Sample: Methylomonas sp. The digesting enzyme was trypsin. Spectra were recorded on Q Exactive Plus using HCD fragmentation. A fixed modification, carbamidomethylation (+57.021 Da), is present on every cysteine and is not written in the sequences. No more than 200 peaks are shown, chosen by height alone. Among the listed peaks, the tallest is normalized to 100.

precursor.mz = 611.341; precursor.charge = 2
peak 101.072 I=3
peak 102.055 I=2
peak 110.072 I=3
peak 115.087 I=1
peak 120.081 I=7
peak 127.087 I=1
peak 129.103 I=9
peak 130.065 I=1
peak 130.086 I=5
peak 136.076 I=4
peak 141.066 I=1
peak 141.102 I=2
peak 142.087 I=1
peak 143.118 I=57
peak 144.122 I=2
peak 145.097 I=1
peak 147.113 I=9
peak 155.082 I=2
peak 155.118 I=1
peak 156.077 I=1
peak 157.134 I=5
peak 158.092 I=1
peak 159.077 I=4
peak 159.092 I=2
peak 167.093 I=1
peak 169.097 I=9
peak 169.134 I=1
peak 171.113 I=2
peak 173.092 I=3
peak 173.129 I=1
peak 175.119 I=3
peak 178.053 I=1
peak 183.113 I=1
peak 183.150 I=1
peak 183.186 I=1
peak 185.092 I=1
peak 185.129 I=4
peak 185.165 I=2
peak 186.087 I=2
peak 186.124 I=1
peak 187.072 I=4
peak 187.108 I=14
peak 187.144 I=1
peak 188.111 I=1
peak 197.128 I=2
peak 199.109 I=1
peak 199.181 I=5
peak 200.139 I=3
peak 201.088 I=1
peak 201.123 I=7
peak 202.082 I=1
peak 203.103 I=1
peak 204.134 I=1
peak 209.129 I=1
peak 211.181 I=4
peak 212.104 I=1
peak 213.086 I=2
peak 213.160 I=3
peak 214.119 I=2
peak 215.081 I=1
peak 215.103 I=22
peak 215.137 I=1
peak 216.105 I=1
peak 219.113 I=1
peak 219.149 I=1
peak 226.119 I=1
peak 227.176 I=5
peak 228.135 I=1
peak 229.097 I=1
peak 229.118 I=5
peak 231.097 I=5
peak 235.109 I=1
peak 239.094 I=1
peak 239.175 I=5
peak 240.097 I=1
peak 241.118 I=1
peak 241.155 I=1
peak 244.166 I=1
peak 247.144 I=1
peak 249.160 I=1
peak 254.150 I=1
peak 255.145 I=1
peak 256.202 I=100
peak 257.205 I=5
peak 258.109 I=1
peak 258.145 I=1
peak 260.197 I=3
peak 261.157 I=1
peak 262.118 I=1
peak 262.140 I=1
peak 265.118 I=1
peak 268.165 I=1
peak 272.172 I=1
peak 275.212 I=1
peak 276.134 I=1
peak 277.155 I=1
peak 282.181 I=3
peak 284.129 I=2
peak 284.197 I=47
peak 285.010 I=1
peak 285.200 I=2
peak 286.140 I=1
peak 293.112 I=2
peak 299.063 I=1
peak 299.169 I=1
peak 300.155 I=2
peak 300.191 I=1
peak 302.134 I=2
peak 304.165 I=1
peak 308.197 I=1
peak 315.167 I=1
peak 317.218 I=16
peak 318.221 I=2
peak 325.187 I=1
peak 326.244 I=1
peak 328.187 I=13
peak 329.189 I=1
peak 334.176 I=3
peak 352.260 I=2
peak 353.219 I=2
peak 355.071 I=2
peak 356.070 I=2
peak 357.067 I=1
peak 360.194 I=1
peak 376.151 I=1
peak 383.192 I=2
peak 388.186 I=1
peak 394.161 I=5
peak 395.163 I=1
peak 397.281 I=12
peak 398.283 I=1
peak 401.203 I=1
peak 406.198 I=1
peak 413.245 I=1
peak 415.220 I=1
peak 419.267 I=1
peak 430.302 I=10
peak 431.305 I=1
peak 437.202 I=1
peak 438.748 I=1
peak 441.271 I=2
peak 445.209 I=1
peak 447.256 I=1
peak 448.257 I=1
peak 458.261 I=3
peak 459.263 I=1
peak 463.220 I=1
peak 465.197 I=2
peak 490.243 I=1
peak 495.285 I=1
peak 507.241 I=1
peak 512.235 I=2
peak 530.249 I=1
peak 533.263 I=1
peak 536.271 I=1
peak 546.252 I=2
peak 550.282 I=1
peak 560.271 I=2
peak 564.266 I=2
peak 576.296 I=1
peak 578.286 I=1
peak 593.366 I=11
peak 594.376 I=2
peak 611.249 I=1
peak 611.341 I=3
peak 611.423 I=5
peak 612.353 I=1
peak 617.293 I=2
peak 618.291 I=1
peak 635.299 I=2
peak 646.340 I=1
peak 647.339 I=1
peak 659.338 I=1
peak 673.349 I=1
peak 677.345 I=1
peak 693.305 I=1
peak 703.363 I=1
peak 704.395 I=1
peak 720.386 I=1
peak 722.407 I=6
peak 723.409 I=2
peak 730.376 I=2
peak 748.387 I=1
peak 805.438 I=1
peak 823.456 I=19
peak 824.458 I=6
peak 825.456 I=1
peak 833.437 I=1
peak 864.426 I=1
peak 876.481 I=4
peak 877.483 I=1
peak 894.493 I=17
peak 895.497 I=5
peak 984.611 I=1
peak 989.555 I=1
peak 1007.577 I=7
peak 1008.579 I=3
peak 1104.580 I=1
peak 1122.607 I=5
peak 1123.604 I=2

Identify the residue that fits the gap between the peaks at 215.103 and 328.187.
The spacing comes out at 113.084. That corresponds to leucine or isoleucine (L/I), residue mass 113.084.

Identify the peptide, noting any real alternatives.
VDLATEYLGLK, 99%

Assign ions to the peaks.
102.055 [immonium E], 129.103 [y1-H2O], 130.086 [y1-NH3], 136.076 [immonium Y], 147.113 [y1], 187.108 [a2], 188.111 [a2 13C], 215.103 [b2], 216.105 [b2 13C], 260.197 [y2], 284.197 [internal-LGL], 285.200 [internal-LGL 13C], 300.155 [internal-DLA], 300.191 [a3], 302.134 [internal-ATE], 317.218 [y3], 318.221 [y3 13C], 328.187 [b3], 329.189 [b3 13C], 334.176 [internal-YLG], 376.151 [internal-TEY-H2O], 388.186 [internal-EYL-H2O], 394.161 [internal-TEY], 395.163 [internal-TEY 13C], 401.203 [internal-DLAT], 406.198 [internal-EYL], 415.220 [internal-LATE], 430.302 [y4], 431.305 [y4 13C], 438.748 [y8-H2O²⁺], 463.220 [internal-EYLG], 465.197 [internal-ATEY], 495.285 [y9-H2O²⁺], 507.241 [internal-TEYL], 593.366 [y5], 611.341 [prec²⁺], 704.395 [y6-H2O], 722.407 [y6], 723.409 [y6 13C], 805.438 [y7-H2O], 823.456 [y7], 824.458 [y7 13C], 825.456 [y7 13C2], 876.481 [y8-H2O], 877.483 [y8-H2O 13C], 894.493 [y8], 895.497 [y8 13C], 1007.577 [y9], 1008.579 [y9 13C], 1122.607 [y10], 1123.604 [y10 13C]

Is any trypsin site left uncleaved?
Zero.

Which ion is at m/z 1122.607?
m/z 1122.607 is labelled y10, which refers to the last 10 residues (DLATEYLGLK), charge 1+.